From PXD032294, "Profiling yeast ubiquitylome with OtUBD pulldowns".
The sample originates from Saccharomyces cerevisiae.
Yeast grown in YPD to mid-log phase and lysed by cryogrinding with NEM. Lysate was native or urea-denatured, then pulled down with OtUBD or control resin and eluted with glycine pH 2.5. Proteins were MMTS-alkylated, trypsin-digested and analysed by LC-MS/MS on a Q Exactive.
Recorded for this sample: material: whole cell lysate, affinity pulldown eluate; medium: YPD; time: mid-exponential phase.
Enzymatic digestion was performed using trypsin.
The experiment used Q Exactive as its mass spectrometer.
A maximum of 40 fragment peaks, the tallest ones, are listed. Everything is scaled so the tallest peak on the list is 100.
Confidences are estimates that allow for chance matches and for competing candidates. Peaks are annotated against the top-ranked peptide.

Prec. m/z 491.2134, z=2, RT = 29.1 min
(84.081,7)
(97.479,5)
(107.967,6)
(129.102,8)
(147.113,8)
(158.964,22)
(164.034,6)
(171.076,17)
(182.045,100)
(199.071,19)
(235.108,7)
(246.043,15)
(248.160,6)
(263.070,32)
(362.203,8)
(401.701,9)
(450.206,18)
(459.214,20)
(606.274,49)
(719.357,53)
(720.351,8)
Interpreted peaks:
y1	147.113
y2	248.160
y3	362.203
y5	606.274
y6	719.357
b2	263.070
y1-18	129.102
b2-64	199.071
precursor-64(2+)	459.214
K-17 immonium	84.081
Best hit: DM(ox)LDENTK, probability 0.99
Molecular formula: C38H64N10O18S; Calculated mass: 980.4121 Da; Precursor mass error: +0.2 ppm; Share of listed intensity explained: 50%; Bond coverage: 5 of 7; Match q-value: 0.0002; Observed mass: 980.412 Da; Residues whose order the peaks leave open: D1-M2, D4-E5